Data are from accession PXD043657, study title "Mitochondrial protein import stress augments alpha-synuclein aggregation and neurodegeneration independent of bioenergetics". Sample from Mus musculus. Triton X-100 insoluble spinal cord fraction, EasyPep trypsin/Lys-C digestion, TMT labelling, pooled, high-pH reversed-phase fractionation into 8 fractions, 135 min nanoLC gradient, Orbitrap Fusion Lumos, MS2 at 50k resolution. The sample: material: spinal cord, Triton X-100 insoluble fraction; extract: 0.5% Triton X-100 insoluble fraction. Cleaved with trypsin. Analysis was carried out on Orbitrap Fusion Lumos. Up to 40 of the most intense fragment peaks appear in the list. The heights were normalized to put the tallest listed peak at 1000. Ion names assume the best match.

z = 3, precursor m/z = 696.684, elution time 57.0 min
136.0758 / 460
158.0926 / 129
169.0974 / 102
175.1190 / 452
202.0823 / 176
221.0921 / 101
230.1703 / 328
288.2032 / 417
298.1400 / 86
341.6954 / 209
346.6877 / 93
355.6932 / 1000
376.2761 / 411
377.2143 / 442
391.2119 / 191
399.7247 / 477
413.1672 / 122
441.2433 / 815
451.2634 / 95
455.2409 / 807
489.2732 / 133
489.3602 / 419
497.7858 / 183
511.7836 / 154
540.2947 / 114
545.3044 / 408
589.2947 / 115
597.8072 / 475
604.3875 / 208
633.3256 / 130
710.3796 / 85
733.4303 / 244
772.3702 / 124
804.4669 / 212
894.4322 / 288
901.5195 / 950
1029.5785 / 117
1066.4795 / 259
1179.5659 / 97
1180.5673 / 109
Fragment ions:
ion	m/z
y1 +R	175.1190
y2 +I	288.2032
y4 +QE	545.3044
y7 +AYD	894.4322
y9 +GD	1066.4795
y10 +L	1179.5659
b4	710.3796
b4++	355.6932
b5++ +A	391.2119
b6++ +Q	455.2409
b7++ +L	511.7836
b8++ +G	540.2947
b9++ +D	597.8072
b10++ +A	633.3256
b12++ +YD	772.3702
y1-NH3	158.0926
b4-H2O++	346.6877
b9-NH3++	589.2947
immonium Y	136.0758
whole tag	230.1703
y10 M+1	1180.5673
Candidate sequences:
* (tmt)-QASH(cam)AQLGDAYDQEIR | 0.70
* other | 0.30